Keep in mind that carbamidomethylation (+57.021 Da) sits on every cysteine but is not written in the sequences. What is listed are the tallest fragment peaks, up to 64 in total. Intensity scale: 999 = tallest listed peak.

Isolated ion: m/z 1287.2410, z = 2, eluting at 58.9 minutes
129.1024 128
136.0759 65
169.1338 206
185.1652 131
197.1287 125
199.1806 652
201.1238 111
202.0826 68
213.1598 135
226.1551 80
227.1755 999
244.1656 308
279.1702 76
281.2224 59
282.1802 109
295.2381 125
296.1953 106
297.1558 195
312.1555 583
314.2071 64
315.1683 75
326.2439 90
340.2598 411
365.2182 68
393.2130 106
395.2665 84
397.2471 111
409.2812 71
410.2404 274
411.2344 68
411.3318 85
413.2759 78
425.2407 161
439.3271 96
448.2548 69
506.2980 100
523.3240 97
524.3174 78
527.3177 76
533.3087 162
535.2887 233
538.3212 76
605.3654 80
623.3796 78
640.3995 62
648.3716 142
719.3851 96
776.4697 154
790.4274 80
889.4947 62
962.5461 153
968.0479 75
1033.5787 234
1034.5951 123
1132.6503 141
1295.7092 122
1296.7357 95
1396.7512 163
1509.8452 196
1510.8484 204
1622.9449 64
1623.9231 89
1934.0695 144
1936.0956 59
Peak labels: b2 227.1755; a2 199.1806; int(PVD) 312.1555; b3 340.2598; y2 244.1656; y9 1033.5787; y5 535.2887; int(PV-CO) 169.1338; y13 13C 1510.8484; y13 1509.8452; y12 1396.7512; int(PVDI) 425.2407; y7 776.4697; y8 962.5461; y17 1934.0695; y6 648.3716; y10 1132.6503; int(IV) 213.1598; int(IV-CO) 185.1652; y1-H2O 129.1024; int(PV) 197.1287; y11 1295.7092; int(IS) 201.1238; b4 439.3271; int(LIV) 326.2439; a4 411.3318; y2-H2O 226.1551; b6-NH3 623.3796; int(LIVS) 413.2759; int(PVDIL) 538.3212; y4 448.2548; int(SN) 202.0826; imm. Y 136.0759; y14 1622.9449; b6 640.3995
Possible identities:
1. LLIVSNPVDILTYVAWKISGFPK	0.99
Modifications: none | Elemental formula: C125H197N27O31 | Theoretical neutral mass: 2572.4669 Da | Matched intensity: 70% | Backbone bonds with an ion: 16 of 22 | Taxon: Homo sapiens | Order not shown by the fragments: S5-N6, P7-D9, G20-F21, P22-K23

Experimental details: organism=Homo sapiens. The digesting enzyme was trypsin. Precursors were fragmented using HCD.